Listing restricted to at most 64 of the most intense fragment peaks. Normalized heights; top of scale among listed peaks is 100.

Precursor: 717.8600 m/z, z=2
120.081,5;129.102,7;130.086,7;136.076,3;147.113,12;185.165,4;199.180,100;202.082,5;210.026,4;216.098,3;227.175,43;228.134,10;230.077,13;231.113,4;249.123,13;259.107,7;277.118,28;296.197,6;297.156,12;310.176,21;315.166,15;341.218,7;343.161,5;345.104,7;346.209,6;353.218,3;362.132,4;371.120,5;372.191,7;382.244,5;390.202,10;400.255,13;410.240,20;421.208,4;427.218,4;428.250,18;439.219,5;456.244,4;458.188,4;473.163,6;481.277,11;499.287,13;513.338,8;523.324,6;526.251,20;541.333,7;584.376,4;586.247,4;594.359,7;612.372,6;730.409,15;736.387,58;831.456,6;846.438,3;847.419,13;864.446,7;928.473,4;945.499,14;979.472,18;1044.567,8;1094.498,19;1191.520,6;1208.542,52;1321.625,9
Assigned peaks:
147.113: y1 +K
310.176: y2 +Y
439.219: y3 +E
526.251: y4 +S
736.387: y6 +PL
864.446: y7 +Q
979.472: y8 +D
1094.498: y9 +D
1208.542: y10 +N
1321.625: y11 +L
227.175: b2 +IL
341.218: b3 +N
456.244: b4 +D
129.102: y1-H2O
130.086: y1-NH3
421.208: y3-H2O
846.438: y7-H2O
847.419: y7-NH3
1191.520: y10-NH3
199.180: a2
428.250: a4
202.082: int(ND-CO)
228.134: int(LN)
230.077: int(ND)
343.161: int(LND)
345.104: int(NDD)
427.218: int(PLSE)
458.188: int(LNDD)
473.163: int(NDDQ)
136.076: imm(Y)
Rank 1: ILNDDQPLSEYK
Certainty: near certain, 99%
Precursor mass error: +1.1 ppm | Intensity explained: 63% | Bond coverage: 10 of 11 | Protein match: UV excision repair protein RAD23 (PLOB_00030970, A0ABN8MZD1) | Protein positions: 52-63 | Species: Porites lobata | Measured neutral mass: 1433.705 Da | Residues whose order the peaks leave open: P7-L8

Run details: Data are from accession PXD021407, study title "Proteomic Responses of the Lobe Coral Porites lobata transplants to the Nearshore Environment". Species: Porites lobata. Conditions of this sample: material: coral fragment; extract: host S9 post-mitochondrial protein fraction, tryptic digest. The digesting enzyme was trypsin. Instrument: Q Exactive, HCD.